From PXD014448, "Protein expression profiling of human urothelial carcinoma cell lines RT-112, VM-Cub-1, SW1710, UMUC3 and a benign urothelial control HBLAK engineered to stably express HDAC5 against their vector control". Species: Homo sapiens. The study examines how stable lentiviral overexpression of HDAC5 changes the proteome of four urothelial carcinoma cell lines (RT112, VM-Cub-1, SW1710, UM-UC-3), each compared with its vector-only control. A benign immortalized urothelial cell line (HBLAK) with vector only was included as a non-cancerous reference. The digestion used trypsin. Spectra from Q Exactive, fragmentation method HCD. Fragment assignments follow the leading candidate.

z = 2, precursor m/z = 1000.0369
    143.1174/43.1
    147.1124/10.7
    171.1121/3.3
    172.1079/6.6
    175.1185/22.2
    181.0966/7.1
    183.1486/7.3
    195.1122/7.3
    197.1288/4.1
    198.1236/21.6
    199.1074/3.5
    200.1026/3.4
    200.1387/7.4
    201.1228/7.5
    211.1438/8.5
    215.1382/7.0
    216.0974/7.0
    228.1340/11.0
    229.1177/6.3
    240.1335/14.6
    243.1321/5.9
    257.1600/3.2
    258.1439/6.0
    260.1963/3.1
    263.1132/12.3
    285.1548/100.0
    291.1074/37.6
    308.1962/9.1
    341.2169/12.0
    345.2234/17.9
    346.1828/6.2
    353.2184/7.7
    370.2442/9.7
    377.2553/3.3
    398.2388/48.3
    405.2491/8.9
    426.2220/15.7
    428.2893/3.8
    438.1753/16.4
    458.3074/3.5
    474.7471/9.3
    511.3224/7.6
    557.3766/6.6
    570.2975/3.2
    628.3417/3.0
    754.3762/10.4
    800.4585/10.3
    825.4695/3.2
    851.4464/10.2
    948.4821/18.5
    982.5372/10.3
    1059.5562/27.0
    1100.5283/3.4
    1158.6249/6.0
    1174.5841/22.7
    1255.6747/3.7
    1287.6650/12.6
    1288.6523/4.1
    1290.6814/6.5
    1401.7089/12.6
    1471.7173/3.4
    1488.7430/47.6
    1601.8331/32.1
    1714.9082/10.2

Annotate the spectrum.
143.1174: a1, 171.1121: b1, 175.1185: y1, 200.1387: int NI-CO, 201.1228: int IS, 228.1340: int NI, 229.1177: int LD, 257.1600: a2, 285.1548: b2, 341.2169: int NII, 345.2234: y3, 370.2442: a3, 398.2388: b3, 458.3074: y4, 511.3224: b4, 557.3766: y5, 800.4585: y7, 1059.5562: y9, 1100.5283: b9, 1174.5841: y10, 1287.6650: y11, 1401.7089: y12, 1471.7173: y13-NH3, 1488.7430: y13, 1601.8331: y14, 1714.9082: y15

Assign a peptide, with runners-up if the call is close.
[+57.0215]-LNIISNLDC[+57.0215]VNEVIGIR
Chance of being right: 85%
Could also be: something else, probability 15%

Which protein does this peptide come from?
Serine/threonine-protein phosphatase 2A 65 kDa regulatory subunit A alpha isoform (PPP2R1A, P30153), residues 382 to 398; number of other genes with the same peptide: 1.

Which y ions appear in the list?
y1, y3, y4, y5, y7, y9, y10, y11, y12, y13, y14 and y15.

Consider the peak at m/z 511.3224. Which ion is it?
The ion observed at m/z 511.3224 is b4. It represents the first 4 residues (LNII), charge 1+.